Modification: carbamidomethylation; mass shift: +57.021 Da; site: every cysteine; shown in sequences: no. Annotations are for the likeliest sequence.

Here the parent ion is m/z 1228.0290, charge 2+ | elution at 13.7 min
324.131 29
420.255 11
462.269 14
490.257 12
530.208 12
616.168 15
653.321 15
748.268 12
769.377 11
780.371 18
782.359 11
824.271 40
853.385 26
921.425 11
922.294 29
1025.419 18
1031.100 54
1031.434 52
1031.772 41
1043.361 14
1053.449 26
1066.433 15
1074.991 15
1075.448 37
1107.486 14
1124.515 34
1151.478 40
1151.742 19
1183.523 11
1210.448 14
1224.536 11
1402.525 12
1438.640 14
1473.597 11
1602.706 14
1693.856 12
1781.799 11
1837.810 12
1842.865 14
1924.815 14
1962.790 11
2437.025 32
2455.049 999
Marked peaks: 490.257 is y4 | 653.321 is y5 | 782.359 is y6 | 853.385 is y7 | 1107.486 is y10-NH3 | 1124.515 is y10 | 1438.640 is y13 | 1473.597 is b17 | 1837.810 is y18 | 1924.815 is y19 | 2455.049 is precursor
Top candidate: NQSGGSSGSGPTGEQAAEAEYEDVK - high, 90%
Modifications: none
Theoretical neutral mass: 2454.0419 Da
Share of listed intensity explained: 63%
Bonds covered: 9 of 24
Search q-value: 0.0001
Neutral mass: 2454.043 Da
Stretches of unproven order: N1-S6, G8-T12, G13-Q15, E22-K25

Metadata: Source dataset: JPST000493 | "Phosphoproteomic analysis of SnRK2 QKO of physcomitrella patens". Conditions of this sample: organism: Physcomitrella patens. Peptides were produced with trypsin as the protease. The measurements were made on TripleTOF 5600.